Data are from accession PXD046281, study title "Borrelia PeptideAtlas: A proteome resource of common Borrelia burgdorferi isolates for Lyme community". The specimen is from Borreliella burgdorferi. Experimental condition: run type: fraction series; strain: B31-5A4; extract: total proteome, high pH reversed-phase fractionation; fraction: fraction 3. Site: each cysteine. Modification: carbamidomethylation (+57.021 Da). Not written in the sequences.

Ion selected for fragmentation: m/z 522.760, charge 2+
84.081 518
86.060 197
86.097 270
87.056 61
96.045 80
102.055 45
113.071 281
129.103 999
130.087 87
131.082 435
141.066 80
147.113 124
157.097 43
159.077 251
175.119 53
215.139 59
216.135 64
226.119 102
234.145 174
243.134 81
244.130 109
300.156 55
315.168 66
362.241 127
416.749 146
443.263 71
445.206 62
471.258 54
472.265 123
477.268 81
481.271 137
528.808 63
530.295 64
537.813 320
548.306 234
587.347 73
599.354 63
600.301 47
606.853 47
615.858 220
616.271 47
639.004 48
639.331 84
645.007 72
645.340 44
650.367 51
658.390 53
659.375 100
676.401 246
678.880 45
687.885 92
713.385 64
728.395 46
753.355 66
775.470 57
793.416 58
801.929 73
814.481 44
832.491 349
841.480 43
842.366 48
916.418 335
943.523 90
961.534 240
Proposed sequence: no reliable match